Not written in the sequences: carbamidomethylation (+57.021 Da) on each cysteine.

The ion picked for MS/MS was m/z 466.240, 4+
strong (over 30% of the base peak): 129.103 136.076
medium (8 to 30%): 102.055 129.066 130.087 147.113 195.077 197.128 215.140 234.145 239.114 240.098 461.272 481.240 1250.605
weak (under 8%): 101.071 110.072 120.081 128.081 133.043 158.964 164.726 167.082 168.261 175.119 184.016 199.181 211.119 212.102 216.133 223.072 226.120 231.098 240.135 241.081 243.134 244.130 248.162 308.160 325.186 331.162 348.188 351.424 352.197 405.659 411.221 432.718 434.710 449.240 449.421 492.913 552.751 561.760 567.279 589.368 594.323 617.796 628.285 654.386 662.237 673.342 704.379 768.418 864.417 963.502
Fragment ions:
y1	147.113
y2	234.145
y3	348.188
y4	461.272
y5	589.368
y5^3	197.128
y7^2	432.718
y9^2	561.760
y10	1250.605
y1-H2O	129.103
y1-NH3	130.087
y2-H2O	216.133
y3-NH3	331.162
y9-H2O^2	552.751
y11-H2O^2	673.342
b2-H2O	239.114
b2-NH3	240.098
b3-H2O	352.197
b4-H2O	481.240
b5-H2O	594.323
b10-H2O^2	628.285
a1	101.071
Imm-E	102.055
Imm-C(cam)	133.043
Rank 1: QQIELKEECDKLNSK
Probability: 99%
Modifications: only the fixed ones
Explained intensity: 59%
Bonds covered: 8 of 14
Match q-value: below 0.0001
Observed mass: 1860.931 Da
Residues the ladder does not order: Q1-L5, C9-D10

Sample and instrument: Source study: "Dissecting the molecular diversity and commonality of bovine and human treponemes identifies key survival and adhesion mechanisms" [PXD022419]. Conditions of this sample: material: cell pellet. The proteins had been digested by trypsin. Spectra from Q Exactive.